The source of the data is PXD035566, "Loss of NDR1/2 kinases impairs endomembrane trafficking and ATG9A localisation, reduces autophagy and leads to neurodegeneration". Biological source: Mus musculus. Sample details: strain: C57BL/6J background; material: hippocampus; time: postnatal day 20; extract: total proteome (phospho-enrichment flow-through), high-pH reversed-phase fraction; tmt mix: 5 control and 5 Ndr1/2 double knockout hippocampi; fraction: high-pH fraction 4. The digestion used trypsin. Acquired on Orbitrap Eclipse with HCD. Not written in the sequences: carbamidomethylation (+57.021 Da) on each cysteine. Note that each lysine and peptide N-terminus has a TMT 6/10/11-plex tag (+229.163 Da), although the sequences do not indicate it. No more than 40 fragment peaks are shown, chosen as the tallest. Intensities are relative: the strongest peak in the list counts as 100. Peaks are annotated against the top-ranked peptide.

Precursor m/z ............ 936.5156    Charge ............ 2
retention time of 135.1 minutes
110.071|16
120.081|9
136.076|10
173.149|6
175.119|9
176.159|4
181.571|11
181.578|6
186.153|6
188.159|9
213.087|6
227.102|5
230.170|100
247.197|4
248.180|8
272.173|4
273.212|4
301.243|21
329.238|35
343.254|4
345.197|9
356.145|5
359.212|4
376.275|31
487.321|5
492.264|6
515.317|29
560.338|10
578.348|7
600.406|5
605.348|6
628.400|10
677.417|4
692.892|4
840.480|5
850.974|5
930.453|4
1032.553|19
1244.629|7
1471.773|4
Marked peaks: 376.275 y1+, 578.348 y2+, 677.417 y3+, 1032.553 y6+, 1244.629 y8+, 329.238 b1+, 515.317 b2+, 628.400 b3+, 840.480 b5+, 560.338 y2-H2O+, 301.243 a1+, 487.321 a2+, 600.406 a3+, 356.145 internal PEE, 230.170 whole tag
Suggested sequence: VWIPDPEEVW[Oxidation]K
Assignment confidence: fairly high
Modifications: oxidation on W10; Formula: C84[13C]8H136N16[15N]2O23; Error: -3.6 ppm; Matched intensity: 64%; Cleavages seen: 7 of 10; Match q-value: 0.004; Stretches of unproven order: P4-D5, P6-E8